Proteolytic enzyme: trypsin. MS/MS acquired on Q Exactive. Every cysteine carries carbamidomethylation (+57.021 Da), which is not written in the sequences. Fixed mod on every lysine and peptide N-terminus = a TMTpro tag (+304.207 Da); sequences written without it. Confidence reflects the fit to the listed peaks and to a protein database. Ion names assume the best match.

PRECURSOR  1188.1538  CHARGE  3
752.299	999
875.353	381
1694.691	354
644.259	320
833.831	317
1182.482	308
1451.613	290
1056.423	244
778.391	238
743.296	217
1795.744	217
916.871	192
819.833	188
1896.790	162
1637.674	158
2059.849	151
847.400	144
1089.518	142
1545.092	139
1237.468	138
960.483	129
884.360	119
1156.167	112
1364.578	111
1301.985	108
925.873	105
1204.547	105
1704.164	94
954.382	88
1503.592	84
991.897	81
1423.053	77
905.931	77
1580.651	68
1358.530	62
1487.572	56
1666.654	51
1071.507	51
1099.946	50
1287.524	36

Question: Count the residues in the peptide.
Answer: The peptide has 26 residues.

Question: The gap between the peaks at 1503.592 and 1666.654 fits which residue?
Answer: gap=163.062; residue=tyrosine (Y); residue mass=163.063

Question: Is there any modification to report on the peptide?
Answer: Yes, modified as follows: phosphorylation on Y6.

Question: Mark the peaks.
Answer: 847.400 (y6); 960.483 (y7); 1089.518 (y8); 1204.547 (y9); 1364.578 (y10); 1451.613 (y11); 1580.651 (y12); 1637.674 (y13); 1694.691 (y14); 1795.744 (y15); 1896.790 (y16); 2059.849 (y17); 778.391 (b4); 1287.524 (b7); 644.259 (b7++); 1503.592 (b9); 752.299 (b9++); 1666.654 (b10); 833.831 (b10++); 884.360 (b11++); 991.897 (b14++); 1056.423 (b15++); 1099.946 (b16++); 1237.468 (b18++); 1301.985 (b19++); 1358.530 (b20++); 1423.053 (b21++); 1487.572 (b22++); 1545.092 (b23++); 1071.507 (y8-H2O); 743.296 (b9-H2O++); 875.353 (b11-H2O++); 925.873 (b12-H2O++); 954.382 (b13-H2O++); 1182.482 (precursor-NH3+++)

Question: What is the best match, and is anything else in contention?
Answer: TEQDHY(+79.97)ETDYTTGGESCDELEEDWIR
ID confidence: firm

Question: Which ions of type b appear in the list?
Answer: b4, b7, b9, b10, b11, b14, b15, b16, b18, b19, b20, b21, b22 and b23.

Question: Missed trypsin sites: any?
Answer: Missed sites: 0.